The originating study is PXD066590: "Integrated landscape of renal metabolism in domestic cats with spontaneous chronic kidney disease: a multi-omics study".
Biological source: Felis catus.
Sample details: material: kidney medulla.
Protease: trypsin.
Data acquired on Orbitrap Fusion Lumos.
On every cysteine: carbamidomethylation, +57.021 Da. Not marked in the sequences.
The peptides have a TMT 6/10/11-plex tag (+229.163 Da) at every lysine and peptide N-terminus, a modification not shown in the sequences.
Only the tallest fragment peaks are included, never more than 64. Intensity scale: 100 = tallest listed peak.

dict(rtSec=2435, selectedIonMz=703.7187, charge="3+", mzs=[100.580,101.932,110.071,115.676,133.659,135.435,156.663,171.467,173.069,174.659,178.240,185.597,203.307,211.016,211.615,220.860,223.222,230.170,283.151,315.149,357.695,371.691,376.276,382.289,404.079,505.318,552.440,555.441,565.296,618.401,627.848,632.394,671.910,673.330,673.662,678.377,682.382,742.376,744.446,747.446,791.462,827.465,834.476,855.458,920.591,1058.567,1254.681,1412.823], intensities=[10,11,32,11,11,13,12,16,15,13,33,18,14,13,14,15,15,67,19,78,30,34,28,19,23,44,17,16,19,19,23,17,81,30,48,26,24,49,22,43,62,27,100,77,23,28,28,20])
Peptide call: DHM(+15.99)LIPVSHSELEK
How sure: very high
Modifications: oxidation on M3; Elemental formula: C87[13C]8H155N21[15N]2O28S; Intensity explained: 57%; Bond coverage: 9 of 13; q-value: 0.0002; Protein match: Dimethylargininase (DDAH1, A0ABI7YPM5); Organism: Felis catus
Peak labels: 110.071 imm. H | 230.170 whole tag | 315.149 b3++ | 371.691 b4++ | 376.276 y1 | 505.318 y2 | 565.296 b3-CH4SO | 618.401 y3 | 627.848 y9++ | 678.377 b4-CH4SO | 682.382 prec-CH4SO+++ | 742.376 b4 | 747.446 y4 | 791.462 b5-CH4SO | 827.465 a5 | 834.476 y5 | 855.458 b5 | 1058.567 y7 | 1254.681 y9